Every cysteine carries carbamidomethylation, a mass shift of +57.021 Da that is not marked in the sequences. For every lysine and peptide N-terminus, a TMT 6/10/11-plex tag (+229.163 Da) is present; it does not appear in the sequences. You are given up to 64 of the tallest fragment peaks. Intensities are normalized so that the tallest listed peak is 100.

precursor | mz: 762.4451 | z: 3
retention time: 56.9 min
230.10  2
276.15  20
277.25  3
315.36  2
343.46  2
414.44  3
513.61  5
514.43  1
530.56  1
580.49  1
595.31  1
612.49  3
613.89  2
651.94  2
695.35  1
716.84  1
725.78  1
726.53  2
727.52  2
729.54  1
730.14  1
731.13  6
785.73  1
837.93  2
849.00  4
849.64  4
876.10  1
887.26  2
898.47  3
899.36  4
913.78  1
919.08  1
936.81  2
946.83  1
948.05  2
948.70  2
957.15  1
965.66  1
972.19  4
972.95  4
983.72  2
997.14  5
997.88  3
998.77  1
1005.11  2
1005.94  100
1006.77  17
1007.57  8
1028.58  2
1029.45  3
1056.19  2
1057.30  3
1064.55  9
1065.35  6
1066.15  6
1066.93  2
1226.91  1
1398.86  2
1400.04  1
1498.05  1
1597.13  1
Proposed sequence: LAVVNQENELKVVDTR, 0.99
Explained intensity: 55% | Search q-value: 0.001 | From protein: Intraflagellar transport protein 122 homolog (PECAL_2P08390, A0A8J2WGR4) | Location: 479-494 | Species: Pelagomonas calceolata | Order taken from the database: Q6-E7, N8-E9, L10-K11, V13-D14
Peak identities:
276.15,y2
887.26,y13²⁺
936.81,y14²⁺
972.19,y15²⁺
414.44,b2
513.61,b3
612.49,b4
726.53,b5
983.72,b7
613.89,b9²⁺
849.00,b11²⁺
898.47,b12²⁺
1005.94,b14²⁺
1056.19,b15²⁺
514.43,b3+i

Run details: The sample was sourced from Pelagomonas calceolata. Sample conditions: strain: CCMP1756; material: cells; medium: Aquil synthetic seawater; mixed conditions: iron replete, deplete and resupply at high and low light, day and night, plus pooled reference; fraction: 10. The digest was prepared with trypsin. Acquisition: CID on LTQ Orbitrap Velos. MS2 resolution: low (0.5 m/z tolerance).